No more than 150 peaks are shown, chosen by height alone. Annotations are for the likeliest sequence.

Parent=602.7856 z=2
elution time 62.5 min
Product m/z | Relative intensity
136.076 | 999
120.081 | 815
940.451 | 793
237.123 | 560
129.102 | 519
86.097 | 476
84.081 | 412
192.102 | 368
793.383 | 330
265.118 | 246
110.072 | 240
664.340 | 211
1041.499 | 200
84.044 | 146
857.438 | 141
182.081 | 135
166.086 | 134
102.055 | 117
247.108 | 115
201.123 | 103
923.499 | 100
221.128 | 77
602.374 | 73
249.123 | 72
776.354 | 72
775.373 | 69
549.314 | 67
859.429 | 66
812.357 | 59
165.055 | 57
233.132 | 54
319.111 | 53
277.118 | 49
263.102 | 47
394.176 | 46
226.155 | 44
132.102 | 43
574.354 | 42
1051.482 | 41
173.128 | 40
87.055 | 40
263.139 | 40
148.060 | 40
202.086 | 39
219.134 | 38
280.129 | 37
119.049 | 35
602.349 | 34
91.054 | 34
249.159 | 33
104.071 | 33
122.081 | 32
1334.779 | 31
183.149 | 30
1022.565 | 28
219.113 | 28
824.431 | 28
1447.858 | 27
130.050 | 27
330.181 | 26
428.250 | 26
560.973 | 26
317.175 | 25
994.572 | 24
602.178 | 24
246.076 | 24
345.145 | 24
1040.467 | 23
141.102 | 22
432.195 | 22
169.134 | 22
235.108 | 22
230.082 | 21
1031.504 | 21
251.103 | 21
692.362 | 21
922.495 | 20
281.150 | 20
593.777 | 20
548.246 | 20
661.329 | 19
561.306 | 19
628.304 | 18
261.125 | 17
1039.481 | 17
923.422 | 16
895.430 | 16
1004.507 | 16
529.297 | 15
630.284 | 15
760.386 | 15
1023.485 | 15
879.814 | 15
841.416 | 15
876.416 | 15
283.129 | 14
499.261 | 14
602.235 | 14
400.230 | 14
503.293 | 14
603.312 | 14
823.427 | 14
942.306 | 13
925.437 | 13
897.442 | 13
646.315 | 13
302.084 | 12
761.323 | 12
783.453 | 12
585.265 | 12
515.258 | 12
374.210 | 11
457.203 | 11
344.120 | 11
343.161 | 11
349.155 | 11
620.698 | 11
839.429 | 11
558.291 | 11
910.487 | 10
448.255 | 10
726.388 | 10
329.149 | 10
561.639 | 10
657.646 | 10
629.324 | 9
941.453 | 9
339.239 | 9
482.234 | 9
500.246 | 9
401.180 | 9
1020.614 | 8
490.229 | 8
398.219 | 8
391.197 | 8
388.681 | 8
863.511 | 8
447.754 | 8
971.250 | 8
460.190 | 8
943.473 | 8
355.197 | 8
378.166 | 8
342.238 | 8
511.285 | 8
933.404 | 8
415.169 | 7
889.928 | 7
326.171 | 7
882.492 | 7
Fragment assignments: 84.044 -> E-H2O immonium | 86.097 -> L/I immonium | 87.055 -> N immonium | 102.055 -> E immonium | 120.081 -> F immonium | 136.076 -> Y immonium | 166.086 -> y_1 | 221.128 -> int TF-CO | 237.123 -> a_2 | 247.108 -> b_2-H2O | 249.123 -> int TF | 263.102 -> y_2-NH3 | 265.118 -> b_2 | 277.118 -> int FE | 280.129 -> y_2 | 378.166 -> int TFE | 388.681 -> y_6-NH3²⁺ | 394.176 -> b_3-H2O | 401.180 -> int EDR | 499.261 -> int DRIN | 548.246 -> int FEDR | 549.314 -> y_4 | 593.777 -> precursor-H2O²⁺ | 664.340 -> y_5 | 775.373 -> y_6-H2O | 776.354 -> y_6-NH3 | 793.383 -> y_6 | 812.357 -> b_6 | 897.442 -> a_7 | 923.422 -> y_7-NH3 | 925.437 -> b_7 | 940.451 -> y_7 | 941.453 -> y_7+i | 1023.485 -> y_8-H2O | 1039.481 -> b_8 | 1041.499 -> y_8
Sequence: YTFEDRINF
Confidence: 0.99
Mods: none
Formula: C56H77N13O17
Calculated mass: 1203.5560 Da
Mass error: +0.5 ppm
Cleavages seen: 8 of 8
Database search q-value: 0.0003
Protein's organism: Homo sapiens
Order not shown by the fragments: none
Likely also present: LSFPTTKTYF/2 at m/z 602.82, with 201.123 -> b_2 | 329.149 -> y_2 | 558.291 -> y_4 | 760.386 -> y_6 | 857.438 -> y_7 | 1004.507 -> y_8

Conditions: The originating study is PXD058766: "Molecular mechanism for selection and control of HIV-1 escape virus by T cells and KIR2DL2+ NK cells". Species listed for the study: Homo sapiens and Human immunodeficiency virus 1. Experimental condition: strain: CD4.221-C*12:02; material: B lymphoblastoid cells; treatment: HIV-1 NL4-3 PolV472A infection; genotype: virus Pol V472A mutant; time: 3 days post infection; extract: HLA class I peptides (W6/32 immunoprecipitation); fraction: even fraction pool. The experiment did not involve protease digestion of the sample. The spectra were recorded on Q Exactive HF.